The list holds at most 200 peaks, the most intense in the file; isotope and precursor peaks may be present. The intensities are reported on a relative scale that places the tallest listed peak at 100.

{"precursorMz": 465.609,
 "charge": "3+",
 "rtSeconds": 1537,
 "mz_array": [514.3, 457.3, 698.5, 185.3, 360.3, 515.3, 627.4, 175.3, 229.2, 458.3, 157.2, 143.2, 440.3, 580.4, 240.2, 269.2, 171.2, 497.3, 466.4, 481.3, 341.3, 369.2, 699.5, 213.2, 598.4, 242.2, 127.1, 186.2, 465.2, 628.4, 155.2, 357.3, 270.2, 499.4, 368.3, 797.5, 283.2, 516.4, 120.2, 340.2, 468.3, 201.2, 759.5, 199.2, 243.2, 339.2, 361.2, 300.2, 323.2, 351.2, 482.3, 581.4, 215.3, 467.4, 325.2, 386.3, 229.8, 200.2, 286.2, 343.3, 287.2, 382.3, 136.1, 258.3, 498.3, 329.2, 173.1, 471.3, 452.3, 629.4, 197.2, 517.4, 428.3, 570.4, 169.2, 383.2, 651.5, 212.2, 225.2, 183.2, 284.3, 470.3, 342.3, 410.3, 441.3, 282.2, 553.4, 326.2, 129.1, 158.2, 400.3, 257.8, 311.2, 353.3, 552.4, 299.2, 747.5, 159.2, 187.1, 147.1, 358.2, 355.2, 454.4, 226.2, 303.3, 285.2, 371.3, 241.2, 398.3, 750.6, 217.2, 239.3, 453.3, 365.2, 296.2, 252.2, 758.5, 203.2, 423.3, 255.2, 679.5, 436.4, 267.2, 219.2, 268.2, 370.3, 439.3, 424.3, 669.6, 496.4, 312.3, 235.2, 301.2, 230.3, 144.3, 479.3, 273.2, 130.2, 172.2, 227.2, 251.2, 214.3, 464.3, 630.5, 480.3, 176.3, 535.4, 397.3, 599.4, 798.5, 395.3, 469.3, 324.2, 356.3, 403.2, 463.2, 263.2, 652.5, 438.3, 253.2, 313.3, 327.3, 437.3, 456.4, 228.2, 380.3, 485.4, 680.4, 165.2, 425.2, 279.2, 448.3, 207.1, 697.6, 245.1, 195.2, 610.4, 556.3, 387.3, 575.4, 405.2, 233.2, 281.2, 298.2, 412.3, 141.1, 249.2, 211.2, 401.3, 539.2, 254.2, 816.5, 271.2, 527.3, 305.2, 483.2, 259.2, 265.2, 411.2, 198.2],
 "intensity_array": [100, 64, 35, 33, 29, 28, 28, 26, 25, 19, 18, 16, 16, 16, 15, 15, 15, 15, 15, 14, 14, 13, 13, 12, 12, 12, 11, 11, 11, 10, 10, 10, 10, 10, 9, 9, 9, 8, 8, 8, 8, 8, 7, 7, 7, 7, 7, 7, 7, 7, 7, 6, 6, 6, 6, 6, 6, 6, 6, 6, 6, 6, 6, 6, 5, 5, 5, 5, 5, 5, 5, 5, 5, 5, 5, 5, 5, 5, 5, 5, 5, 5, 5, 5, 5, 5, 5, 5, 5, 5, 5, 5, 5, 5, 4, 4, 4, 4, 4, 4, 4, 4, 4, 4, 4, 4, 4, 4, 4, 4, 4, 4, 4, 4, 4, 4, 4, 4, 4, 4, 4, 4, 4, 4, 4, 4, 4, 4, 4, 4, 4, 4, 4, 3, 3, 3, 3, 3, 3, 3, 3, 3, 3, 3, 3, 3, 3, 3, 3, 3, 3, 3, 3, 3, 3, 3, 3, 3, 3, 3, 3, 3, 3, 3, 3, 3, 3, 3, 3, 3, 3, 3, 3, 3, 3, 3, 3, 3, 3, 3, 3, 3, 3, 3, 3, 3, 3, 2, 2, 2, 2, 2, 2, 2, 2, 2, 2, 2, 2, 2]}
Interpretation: VLQGTVVAIGPGQR (confidence 0.99)
PTMs: none | Formula: C61H107N19O18 | Theoretical neutral mass: 1393.8041 Da | Matched intensity: 40% | Source protein: 10 kDa heat shock protein, mitochondrial (552531, A0A7M7RB30) | Location: 42-55 | Species: Apis mellifera | Precursor neutral mass: 1393.805 Da
Assignments: 157.2 (y(1)-18), 175.3 (y(1)), 185.3 (a(2)), 213.2 (b(2)), 229.2 (y(4)(2+)), 303.3 (y(2)), 341.3 (b(3)), 360.3 (y(3)), 361.2 (y(3) iso1), 398.3 (b(4)), 457.3 (y(4)), 458.3 (y(4) iso1), 481.3 (b(5)-18), 497.3 (y(5)-17), 498.3 (y(5)-17 iso1), 499.4 (b(5) or y(10)(2+)), 514.3 (y(5)), 515.3 (y(5) iso1), 580.4 (b(6)-18), 598.4 (b(6)), 599.4 (b(6) iso1), 627.4 (y(6)), 628.4 (y(6) iso1), 698.5 (y(7)), 699.5 (y(7) iso1), 797.5 (y(8)), 798.5 (y(8) iso1)

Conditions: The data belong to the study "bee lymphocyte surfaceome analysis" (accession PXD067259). The sample originates from Apis mellifera. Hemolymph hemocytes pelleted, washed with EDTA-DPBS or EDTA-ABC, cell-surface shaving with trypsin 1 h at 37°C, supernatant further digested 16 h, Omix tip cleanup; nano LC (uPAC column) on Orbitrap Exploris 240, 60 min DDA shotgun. Cleavage enzyme: trypsin. Run on Orbitrap Exploris 240, fragmented with HCD. Fragment tolerance: 0.5 m/z.